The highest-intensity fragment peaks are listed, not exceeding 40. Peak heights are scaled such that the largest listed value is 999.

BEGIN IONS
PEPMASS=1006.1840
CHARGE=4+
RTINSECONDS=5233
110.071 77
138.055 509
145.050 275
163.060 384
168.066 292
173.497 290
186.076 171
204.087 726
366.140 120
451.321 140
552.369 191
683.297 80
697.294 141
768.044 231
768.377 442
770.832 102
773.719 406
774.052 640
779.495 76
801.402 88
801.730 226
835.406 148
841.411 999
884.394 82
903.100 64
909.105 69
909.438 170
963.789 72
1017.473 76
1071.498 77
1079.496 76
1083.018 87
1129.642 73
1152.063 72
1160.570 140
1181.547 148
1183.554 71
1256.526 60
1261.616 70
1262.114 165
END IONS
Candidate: [TMTpro]-DTC[Carbamidomethyl]AQEC[Carbamidomethyl]SHFN[Glycan:HexNAc2Hex8]LTK[TMTpro]
Chance of being right: 90%
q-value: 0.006; Protein match: Integrin beta-1 (Itgb1, P09055)
Peak identities: 110.071 = Imm-H, 138.055 = ox HexNAc fragment, 168.066 = ox HexNAc-2H2O, 186.076 = ox HexNAc-H2O, 204.087 = ox HexNAc, 366.140 = ox HexHexNAc, 451.321 = y1, 552.369 = y2, 697.294 = b9++, 770.832 = b10++, 773.719 = Y0+++, 774.052 = Y0+++ isotope, 779.495 = y4, 841.411 = Y1+++, 884.394 = b12++, 909.105 = Y2+++, 909.438 = Y2+++ isotope, 1256.526 = b8, 1261.616 = Y1++, 1262.114 = Y1++ isotope

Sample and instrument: The analysed material came from Mus musculus. The enzyme used for digestion was trypsin. Fragment spectra were generated by HCD and measured on Orbitrap Fusion.